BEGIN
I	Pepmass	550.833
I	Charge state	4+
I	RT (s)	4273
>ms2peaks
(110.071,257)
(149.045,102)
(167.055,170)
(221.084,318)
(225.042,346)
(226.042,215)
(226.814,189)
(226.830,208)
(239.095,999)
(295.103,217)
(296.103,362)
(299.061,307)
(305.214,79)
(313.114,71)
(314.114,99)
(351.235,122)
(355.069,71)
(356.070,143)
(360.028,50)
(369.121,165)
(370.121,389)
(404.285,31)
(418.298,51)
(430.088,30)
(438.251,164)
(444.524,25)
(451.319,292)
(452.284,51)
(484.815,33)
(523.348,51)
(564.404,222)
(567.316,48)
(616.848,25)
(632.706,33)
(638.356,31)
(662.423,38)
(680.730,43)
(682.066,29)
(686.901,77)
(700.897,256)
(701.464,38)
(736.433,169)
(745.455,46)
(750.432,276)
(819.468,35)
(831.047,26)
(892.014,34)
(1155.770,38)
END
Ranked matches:
1) [+304.2071]-IMLAEDRVPAVHLK[+304.2071]: firm, 99%
Modifications: a TMTpro tag on the N-terminus and a TMTpro tag on K14
Monoisotopic mass: 2199.3059 Da
Explained intensity: 25%
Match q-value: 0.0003
Precursor neutral mass: 2199.303 Da
Stretches of unproven order: M2-L3, A4-R7, P9-A10
Peak annotations:
m/z 110.071: H immonium
m/z 305.214: cleaved tag
m/z 351.235: y3^2+
m/z 418.298: b1
m/z 451.319: y1
m/z 484.815: y6^2+
m/z 564.404: y2
m/z 567.316: b7^2+
m/z 616.848: b8^2+
m/z 662.423: b3
m/z 700.897: b10^2+
m/z 701.464: y3
m/z 750.432: b11^2+
m/z 892.014: y13^2+

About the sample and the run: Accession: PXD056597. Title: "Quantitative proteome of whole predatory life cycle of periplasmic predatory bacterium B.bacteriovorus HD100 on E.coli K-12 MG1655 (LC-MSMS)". The sample was taken from Bdellovibrio bacteriovorus HD100. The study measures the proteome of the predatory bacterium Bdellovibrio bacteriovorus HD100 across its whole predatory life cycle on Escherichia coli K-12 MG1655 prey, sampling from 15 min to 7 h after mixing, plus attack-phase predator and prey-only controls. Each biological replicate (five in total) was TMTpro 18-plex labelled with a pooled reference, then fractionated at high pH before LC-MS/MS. Conditions of this sample: strain: HD100 and K-12 MG1655; material: cell pellet; genotype: wild type; medium: Ca/HEPES buffer. The proteins had been digested by trypsin. MS instrument: Orbitrap Fusion Lumos.